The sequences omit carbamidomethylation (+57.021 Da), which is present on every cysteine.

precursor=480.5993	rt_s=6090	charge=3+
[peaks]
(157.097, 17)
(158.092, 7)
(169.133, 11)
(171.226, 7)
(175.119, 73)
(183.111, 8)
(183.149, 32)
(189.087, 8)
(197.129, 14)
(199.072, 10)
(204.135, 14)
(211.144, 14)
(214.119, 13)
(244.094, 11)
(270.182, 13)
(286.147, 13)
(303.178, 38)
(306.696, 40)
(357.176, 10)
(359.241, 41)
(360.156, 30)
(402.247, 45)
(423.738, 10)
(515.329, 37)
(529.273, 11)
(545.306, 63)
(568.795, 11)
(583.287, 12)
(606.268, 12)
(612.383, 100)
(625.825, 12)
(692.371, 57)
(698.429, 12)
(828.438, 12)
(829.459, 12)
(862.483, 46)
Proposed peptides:
* VNELGVSEPLVQR (confidence 99%)
Molecular formula: C62H106N18O21
Calculated mass: 1438.7780 Da
Error: -1.3 ppm
Intensity explained: 49%
Cleavages seen: 6 of 12
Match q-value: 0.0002
Species: Pseudomonas aeruginosa
Assigned peaks: 158.092 y1-17, 175.119 y1, 183.149 PL-28 internal, 211.144 PL internal, 214.119 b2, 244.094 NE internal, 286.147 y2-17, 303.178 y2, 306.696 y5(2+), 357.176 NEL internal, 402.247 y3, 515.329 y4, 612.383 y5
Probably co-isolated: VGLFGGAGVGK [z=2] - 157.097 b2, 204.135 y2, 270.182 b3, 545.306 y7, 692.371 y8, 862.483 y10

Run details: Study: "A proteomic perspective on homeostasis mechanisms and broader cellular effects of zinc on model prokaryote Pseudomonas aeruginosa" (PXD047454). Organism(s): Pseudomonas aeruginosa PAO1. Proteomic study of how zinc availability affects Pseudomonas aeruginosa, comparing cultures grown in M9 minimal medium with or without 14.2 µM added Zn2+. Strain MPAO1 and a cntM knockout unable to make the zinc-complexing metabolite pseudopaline were used, with biological triplicates analysed by both DDA and DIA. The sample: material: cells; medium: M9 minimal medium; time: 16 h (mid-log phase). The protease used was trypsin. Instrument of acquisition: Q Exactive.